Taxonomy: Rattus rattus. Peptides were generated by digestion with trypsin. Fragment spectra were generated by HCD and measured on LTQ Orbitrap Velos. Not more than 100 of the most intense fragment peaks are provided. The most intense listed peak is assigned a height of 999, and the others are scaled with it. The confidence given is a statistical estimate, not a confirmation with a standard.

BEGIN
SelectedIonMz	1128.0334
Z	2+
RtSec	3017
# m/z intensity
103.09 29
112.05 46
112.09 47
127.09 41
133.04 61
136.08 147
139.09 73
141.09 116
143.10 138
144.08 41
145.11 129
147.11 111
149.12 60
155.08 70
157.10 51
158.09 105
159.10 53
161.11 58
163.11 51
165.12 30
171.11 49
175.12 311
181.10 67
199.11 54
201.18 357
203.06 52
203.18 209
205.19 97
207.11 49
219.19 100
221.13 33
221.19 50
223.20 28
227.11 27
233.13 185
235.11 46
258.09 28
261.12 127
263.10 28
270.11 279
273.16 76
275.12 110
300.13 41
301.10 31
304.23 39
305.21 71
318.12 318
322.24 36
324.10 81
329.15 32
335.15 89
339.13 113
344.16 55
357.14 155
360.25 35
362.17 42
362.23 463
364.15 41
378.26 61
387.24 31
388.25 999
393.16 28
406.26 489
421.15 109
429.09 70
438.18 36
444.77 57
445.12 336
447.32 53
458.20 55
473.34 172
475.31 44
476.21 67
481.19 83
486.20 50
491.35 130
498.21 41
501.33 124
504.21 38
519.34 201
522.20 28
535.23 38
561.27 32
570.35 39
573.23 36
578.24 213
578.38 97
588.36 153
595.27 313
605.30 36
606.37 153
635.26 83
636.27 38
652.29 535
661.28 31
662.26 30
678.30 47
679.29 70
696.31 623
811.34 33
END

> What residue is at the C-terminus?
Residue: arginine (R).

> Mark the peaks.
112.09 → imm. R-NH3
133.04 → imm. C(cam)
136.08 → imm. Y
158.09 → y1-NH3
175.12 → y1
270.11 → internal PGD
305.21 → tag ion
318.12 → y2-NH3
335.15 → y2
344.16 → internal TPY-H2O
357.14 → internal SPGD
362.17 → internal TPY
364.15 → internal TFD
378.26 → a1
406.26 → b1
421.15 → internal PYC[Carbamidomethyl]
481.19 → y3-NH3
491.35 → a2
498.21 → y3
501.33 → b2-H2O
504.21 → internal PGDSF
519.34 → b2
522.20 → internal TPYC[Carbamidomethyl]
578.24 → y4-NH3
578.38 → a3
588.36 → b3-H2O
595.27 → y4
606.37 → b3
678.30 → y5-H2O
679.29 → y5-NH3
696.31 → y5
811.34 → y6

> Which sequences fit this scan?
- [iTRAQ8plex]-TLSPGDSFSTFDTPYC[Carbamidomethyl]R (99%)

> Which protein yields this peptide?
Omega-amidase NIT2 (Nit2, Q497B0, Rattus norvegicus), residues 131 to 147.

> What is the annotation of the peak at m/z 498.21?
m/z 498.21 is identified as y3, representing the last 3 residues (YCR), charge 1+.

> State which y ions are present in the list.
y1, y2, y3, y4, y5 and y6.